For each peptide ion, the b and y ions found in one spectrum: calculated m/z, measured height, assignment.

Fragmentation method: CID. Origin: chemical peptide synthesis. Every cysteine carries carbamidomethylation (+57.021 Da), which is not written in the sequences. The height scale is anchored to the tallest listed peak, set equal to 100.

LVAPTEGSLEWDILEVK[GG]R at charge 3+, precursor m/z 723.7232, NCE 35
213.160 3 b(2)
284.197 4 b(3)
417.257 2 y(2)
516.325 3 y(3)
611.340 1 b(6)
645.368 5 y(4)
758.452 4 y(5)
779.915 2 y(12)(2+)
844.436 1 y(13)(2+)
894.960 2 y(14)(2+)
979.005 100 y(16)(2+)
1298.626 1 b(12)

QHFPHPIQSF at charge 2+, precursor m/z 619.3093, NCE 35
253.118 8 y(2)
266.125 3 b(2)
324.156 2 b(5)(2+)
364.690 3 y(6)(2+)
372.682 2 b(6)(2+)
381.177 5 y(3)
413.193 4 b(3)
429.224 2 b(7)(2+)
486.751 7 y(8)(2+)
493.254 7 b(8)(2+)
494.261 3 y(4)
510.246 3 b(4)
536.770 100 b(9)(2+)
555.280 9 y(9)(2+)
591.314 31 y(5)
647.305 4 b(5)
728.373 3 y(6)
744.358 2 b(6)
825.425 9 y(7)
857.442 5 b(7)
972.494 9 y(8)
985.500 6 b(8)
1072.532 5 b(9)

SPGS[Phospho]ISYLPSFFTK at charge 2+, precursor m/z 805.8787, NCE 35
242.114 1 b(3)
248.160 2 y(2)
395.229 7 y(3)
409.112 1 b(4)
542.297 5 y(4)
601.826 2 y(10)(2+)
609.228 10 b(6)
629.329 5 y(5)
685.326 2 y(11)(2+)
713.836 9 y(12)(2+)
726.382 100 y(6)
762.363 4 y(13)(2+)
772.291 4 b(7)
839.466 34 y(7)
885.375 4 b(8)
1002.529 21 y(8)
1069.460 1 b(10)
1089.562 53 y(9)
1202.646 7 y(10)
1369.644 12 y(11)
1426.665 1 y(12)
1464.645 1 b(13)

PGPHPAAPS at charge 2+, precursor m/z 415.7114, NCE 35
203.103 68 y(2)
274.140 12 y(3)
314.664 9 b(7)(2+)
338.674 1 y(7)(2+)
345.177 3 y(4)
363.190 44 b(8)(2+)
367.185 4 y(8)(2+)
389.193 77 b(4)
442.230 68 y(5)
486.246 7 b(5)
557.283 15 b(6)
579.289 2 y(6)
628.320 100 b(7)
676.341 3 y(7)
733.363 7 y(8)

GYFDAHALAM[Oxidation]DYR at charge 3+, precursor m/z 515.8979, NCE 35
221.092 6 b(2)
336.145 2 y(5)(2+)
338.182 4 y(2)
368.160 2 b(3)
438.206 3 b(8)(2+)
453.209 1 y(3)
473.725 3 b(9)(2+)
496.735 3 y(8)(2+)
532.253 4 y(9)(2+)
547.242 1 b(10)(2+)
589.767 15 y(10)(2+)
600.245 2 y(4)
604.756 3 b(11)(2+)
663.301 100 y(11)(2+)
671.282 5 y(5)

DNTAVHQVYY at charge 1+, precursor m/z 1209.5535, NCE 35
501.230 2 b(5)
638.289 19 b(6)
709.330 28 y(5)
766.348 56 b(7)
808.399 5 y(6)
865.416 100 b(8)
879.436 2 y(7)
980.484 4 y(8)
1028.480 87 b(9)
1094.526 16 y(9)

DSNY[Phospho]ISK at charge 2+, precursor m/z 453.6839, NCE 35
147.113 14 y(1)
203.066 27 b(2)
234.145 45 y(2)
295.633 3 y(4)(2+)
317.109 4 b(3)
347.229 59 y(3)
352.654 19 y(5)(2+)
396.170 29 y(6)(2+)
560.139 37 b(4)
590.259 57 y(4)
673.223 19 b(5)
704.302 100 y(5)
760.255 21 b(6)
791.333 3 y(6)

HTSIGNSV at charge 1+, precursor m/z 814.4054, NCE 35
239.114 11 b(2)
319.161 3 y(3)
326.146 13 b(3)
376.183 6 y(4)
439.230 20 b(4)
489.267 24 y(5)
496.251 13 b(5)
576.299 42 y(6)
610.294 100 b(6)
677.346 17 y(7)
697.326 83 b(7)